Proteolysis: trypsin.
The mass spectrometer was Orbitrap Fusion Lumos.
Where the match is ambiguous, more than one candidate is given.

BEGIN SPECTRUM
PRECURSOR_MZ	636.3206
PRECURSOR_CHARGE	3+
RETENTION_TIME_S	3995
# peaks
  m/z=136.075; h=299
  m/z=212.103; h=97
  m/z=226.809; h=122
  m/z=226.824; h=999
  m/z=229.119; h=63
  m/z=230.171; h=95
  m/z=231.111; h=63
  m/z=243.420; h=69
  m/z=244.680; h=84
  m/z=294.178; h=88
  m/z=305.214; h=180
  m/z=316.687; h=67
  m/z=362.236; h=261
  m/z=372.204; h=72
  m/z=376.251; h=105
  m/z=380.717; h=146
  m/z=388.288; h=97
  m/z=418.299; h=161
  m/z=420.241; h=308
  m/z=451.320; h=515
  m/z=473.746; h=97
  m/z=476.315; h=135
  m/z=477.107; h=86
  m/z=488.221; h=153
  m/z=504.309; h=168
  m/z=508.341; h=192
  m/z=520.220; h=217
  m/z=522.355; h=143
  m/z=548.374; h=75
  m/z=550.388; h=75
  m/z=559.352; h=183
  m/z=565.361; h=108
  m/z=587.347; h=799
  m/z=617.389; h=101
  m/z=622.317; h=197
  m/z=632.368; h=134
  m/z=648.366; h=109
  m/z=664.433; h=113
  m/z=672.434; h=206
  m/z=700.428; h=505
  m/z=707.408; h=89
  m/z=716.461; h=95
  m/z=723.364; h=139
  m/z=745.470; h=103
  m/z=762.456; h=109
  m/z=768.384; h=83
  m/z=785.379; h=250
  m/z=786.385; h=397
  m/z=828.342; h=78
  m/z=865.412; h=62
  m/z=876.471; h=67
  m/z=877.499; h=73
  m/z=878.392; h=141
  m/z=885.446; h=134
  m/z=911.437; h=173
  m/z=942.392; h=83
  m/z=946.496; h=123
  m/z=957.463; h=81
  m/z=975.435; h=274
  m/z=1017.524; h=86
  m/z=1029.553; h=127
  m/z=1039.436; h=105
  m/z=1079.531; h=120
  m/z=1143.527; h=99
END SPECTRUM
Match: [TMTpro]-GPQLPAPNMLM[Oxidation]M[Oxidation]DR
Est. probability: 45%
Alternatives: [TMTpro]-GPQLPAPNM[Oxidation]LMM[Oxidation]DR, 20%; [TMTpro]-GPQLPAPNM[Oxidation]LM[Oxidation]MDR, 20%
The doubt is over which residue is modified.
Measured neutral mass: 1905.940 Da
What each peak is for the leading candidate:
* 305.214 = intact tag
* 362.236 = b1
* 488.221 = y8-CH4SO^2+
* 520.220 = y8^2+
* 559.352 = a3
* 587.347 = b3
* 672.434 = a4
* 700.428 = b4
* 828.342 = y6
* 942.392 = y7
* 975.435 = y8-CH4SO
* 1039.436 = y8
* 1143.527 = y10-CH4SO